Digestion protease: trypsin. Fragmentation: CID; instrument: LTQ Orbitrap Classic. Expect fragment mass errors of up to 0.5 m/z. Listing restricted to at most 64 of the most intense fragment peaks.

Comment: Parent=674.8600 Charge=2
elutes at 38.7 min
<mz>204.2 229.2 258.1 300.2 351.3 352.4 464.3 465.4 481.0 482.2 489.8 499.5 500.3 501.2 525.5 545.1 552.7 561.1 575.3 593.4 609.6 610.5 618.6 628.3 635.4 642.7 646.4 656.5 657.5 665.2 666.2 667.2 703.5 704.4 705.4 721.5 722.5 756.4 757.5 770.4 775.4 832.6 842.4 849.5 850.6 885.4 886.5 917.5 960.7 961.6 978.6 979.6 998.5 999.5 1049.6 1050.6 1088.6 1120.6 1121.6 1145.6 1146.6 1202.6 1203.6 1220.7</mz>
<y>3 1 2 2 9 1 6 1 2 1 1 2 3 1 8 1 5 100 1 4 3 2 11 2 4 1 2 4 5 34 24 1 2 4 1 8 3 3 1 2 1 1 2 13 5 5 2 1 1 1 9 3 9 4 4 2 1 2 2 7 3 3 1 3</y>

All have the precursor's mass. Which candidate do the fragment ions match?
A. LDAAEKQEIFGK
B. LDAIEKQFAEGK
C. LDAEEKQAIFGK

A: LDAAEKQEIFGK. Matched b and y ions stand at 23 for A, 10 for B and 15 for C.

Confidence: 99%
Explained peaks: y2 = 204.2, y3 = 351.3, y4 = 464.3, y5 = 593.4, y6 = 721.5, y7 = 849.5, y8 = 978.6, y9 = 1049.6, y9^2+ = 525.5, y10 = 1120.6, y10^2+ = 561.1, y11^2+ = 618.6, b5 = 500.3, b7 = 756.4, b8 = 885.4, b9 = 998.5, b10 = 1145.6, b11 = 1202.6, y6-17 = 704.4, y3 M+1 = 352.4, y4 M+1 = 465.4, b5 M+1 = 501.2, y6-17 M+1 = 705.4, y6 M+1 = 722.5, b7 M+1 = 757.5, y7 M+1 = 850.6, b8 M+1 = 886.5, y8 M+1 = 979.6, b9 M+1 = 999.5, y9 M+1 = 1050.6, y10 M+1 = 1121.6, b10 M+1 = 1146.6, b11 M+1 = 1203.6